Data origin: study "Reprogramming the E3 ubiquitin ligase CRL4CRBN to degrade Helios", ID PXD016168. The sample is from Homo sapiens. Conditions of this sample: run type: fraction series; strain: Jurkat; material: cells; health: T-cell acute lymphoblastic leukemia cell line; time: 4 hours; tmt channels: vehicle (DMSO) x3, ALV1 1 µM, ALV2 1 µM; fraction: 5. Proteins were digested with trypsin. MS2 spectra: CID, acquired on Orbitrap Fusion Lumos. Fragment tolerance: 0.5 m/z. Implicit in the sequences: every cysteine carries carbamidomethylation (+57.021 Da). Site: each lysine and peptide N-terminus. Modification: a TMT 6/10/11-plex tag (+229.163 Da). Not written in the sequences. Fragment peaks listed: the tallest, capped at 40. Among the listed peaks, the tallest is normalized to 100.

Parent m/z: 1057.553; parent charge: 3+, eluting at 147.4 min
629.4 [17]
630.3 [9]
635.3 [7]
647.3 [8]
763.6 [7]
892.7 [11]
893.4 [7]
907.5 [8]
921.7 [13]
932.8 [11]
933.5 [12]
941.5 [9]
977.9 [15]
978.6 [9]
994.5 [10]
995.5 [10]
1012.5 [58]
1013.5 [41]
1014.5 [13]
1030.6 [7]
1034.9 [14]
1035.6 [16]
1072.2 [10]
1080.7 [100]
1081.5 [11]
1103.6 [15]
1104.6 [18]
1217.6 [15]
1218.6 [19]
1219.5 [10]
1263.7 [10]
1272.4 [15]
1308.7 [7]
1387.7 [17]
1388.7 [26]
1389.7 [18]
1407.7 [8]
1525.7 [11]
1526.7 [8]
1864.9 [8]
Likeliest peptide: DLGNPNTAPPTPELHGINPVFLSSNPSR, probable
Modifications: only the fixed ones; Theoretical neutral mass: 3169.6359 Da; Explained intensity: 39%; Bond coverage: 9 of 27; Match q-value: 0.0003; Protein: Polyhomeotic-like protein 1 (PHC1, P78364); Location: 912-939; Protein's organism: Homo sapiens; Residues whose order the peaks leave open: D1-N4, P5-T7, P9-T11, P12-H15, G16-I17, P19-V20, F21-L22, S23-R28
Assignments: y6 (647.3), y8 (907.5), y10 (1103.6), y11 (1217.6), y13 (1387.7), y17²⁺ (932.8), b4 (629.4), b7 (941.5), b8 (1012.5), b15²⁺ (892.7), b17²⁺ (977.9), b18²⁺ (1034.9), b8-H2O (994.5), b8 iso1 (1013.5)